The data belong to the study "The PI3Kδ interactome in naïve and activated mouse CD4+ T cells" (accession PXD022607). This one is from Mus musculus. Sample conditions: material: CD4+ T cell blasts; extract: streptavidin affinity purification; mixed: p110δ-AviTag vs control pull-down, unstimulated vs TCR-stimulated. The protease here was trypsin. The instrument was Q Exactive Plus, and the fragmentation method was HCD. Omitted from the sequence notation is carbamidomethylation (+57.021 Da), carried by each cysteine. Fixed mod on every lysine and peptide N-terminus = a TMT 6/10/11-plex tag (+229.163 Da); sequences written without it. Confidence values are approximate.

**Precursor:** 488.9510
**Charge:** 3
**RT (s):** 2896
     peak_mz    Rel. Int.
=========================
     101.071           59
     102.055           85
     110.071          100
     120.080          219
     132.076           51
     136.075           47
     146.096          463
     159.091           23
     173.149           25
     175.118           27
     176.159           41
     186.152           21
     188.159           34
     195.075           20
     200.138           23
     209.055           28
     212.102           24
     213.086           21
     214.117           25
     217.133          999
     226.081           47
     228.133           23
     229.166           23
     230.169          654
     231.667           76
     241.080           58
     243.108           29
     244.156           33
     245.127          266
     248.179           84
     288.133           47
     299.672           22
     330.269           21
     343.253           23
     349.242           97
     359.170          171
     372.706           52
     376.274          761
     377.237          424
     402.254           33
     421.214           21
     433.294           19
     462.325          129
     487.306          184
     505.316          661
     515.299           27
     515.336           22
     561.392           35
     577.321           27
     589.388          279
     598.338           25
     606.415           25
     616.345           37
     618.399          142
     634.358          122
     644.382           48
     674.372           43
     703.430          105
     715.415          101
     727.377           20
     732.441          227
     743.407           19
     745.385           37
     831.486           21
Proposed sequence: FIVNQEEK
Certainty: confident, 99%
Formula: C61[13C]8H111N13[15N]2O19
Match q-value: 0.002
Protein match: Rho GTPase-activating protein 15 (Arhgap15, Q811M1)
Protein's organism: Mus musculus
Precursor neutral mass: 1463.831 Da
Explained peaks: 376.27 (y1) | 505.32 (y2) | 634.36 (y3) | 377.24 (b1) | 589.39 (b3) | 703.43 (b4) | 831.49 (b5) | 487.31 (y2-H2O) | 244.16 (y2-H2O^2) | 616.35 (y3-H2O) | 745.39 (y4-NH3) | 372.71 (y4-H2O^2) | 349.24 (a1) | 462.33 (a2) | 561.39 (a3) | 214.12 (internal VN) | 243.11 (internal NQ) | 101.07 (Q immonium) | 102.06 (E immonium) | 120.08 (F immonium) | 230.17 (intact tag)